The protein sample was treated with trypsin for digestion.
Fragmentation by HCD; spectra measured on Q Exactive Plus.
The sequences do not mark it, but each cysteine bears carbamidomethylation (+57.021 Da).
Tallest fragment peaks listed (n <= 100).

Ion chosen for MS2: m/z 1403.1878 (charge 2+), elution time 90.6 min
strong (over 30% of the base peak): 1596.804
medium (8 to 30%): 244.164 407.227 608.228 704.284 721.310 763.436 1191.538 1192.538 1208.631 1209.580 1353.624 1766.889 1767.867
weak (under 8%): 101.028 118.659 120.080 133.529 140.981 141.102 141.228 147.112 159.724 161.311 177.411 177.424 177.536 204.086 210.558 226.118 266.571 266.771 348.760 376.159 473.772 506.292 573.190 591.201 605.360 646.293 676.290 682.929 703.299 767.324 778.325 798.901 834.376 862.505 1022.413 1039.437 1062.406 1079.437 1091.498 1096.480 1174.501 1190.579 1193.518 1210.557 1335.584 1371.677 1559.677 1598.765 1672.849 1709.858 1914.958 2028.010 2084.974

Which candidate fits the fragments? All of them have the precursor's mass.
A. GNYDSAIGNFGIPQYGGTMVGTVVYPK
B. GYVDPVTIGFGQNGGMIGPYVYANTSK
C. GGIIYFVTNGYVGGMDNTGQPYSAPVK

Answer: A

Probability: 99%
Assignments:
1596.80 y15
244.16 y2
407.23 y3
1192.54 b12-NH3
1208.63 y12
763.44 y7
721.31 b7
1191.54 b12-H2O
608.23 b6
1766.89 y17
704.28 b7-NH3
1371.68 y13
591.20 b6-NH3
1079.44 b11-NH3
1709.86 y16
798.90 y15(2+)
506.29 y4
147.11 y1
1022.41 b10-NH3
605.36 y5
1039.44 b10
226.12 int(PQ)
862.51 y8
1096.48 b11
703.30 b7-H2O
2028.01 y19
778.33 b8
376.16 int(GNFG)
120.08 imm F